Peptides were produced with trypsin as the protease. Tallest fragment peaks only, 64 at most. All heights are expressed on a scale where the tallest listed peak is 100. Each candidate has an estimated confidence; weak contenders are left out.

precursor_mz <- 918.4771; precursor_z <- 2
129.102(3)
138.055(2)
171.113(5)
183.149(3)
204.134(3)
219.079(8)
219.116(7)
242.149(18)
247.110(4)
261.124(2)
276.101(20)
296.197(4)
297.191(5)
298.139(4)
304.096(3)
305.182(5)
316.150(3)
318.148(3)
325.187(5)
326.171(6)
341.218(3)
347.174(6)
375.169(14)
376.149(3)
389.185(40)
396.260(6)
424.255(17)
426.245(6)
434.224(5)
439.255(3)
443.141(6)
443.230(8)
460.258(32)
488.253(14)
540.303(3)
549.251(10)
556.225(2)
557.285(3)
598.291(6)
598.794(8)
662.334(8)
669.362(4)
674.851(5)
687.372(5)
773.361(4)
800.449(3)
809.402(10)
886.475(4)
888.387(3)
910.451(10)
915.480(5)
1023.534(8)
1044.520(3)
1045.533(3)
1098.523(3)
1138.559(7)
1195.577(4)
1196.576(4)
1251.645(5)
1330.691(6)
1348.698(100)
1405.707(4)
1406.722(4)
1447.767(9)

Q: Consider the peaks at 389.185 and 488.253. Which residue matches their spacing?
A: The gap equals 99.068 and corresponds to valine (V), which has a residue mass of 99.068.

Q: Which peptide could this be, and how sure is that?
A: LGAM[Oxidation]VPLDLTFIDETGK - confident

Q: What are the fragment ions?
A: 129.10 y1-18, 171.11 b2, 204.13 y2, 219.08 internal-AM[Oxidation], 219.12 internal-M[Oxidation]V-28, 242.15 b3, 247.11 internal-M[Oxidation]V, 276.10 internal-GAM[Oxidation], 305.18 y3, 318.15 internal-AM[Oxidation]V, 325.19 b4-64, 326.17 internal-PLD, 375.17 internal-GAM[Oxidation]V, 389.19 b4, 424.26 b5-64, 434.22 y4, 439.26 internal-PLDL, 460.26 a5, 488.25 b5, 540.30 internal-PLDLT, 549.25 y5, 662.33 y6, 674.85 y12^2+, 687.37 internal-PLDLTF, 809.40 y7, 886.48 precursor-64^2+, 910.45 y8, 1023.53 y9, 1138.56 y10, 1251.65 y11, 1330.69 y12-18, 1348.70 y12, 1447.77 y13

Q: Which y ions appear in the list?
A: y2, y3, y4, y5, y6, y7, y8, y9, y10, y11, y12 and y13.

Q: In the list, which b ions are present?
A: b2, b3, b4 and b5.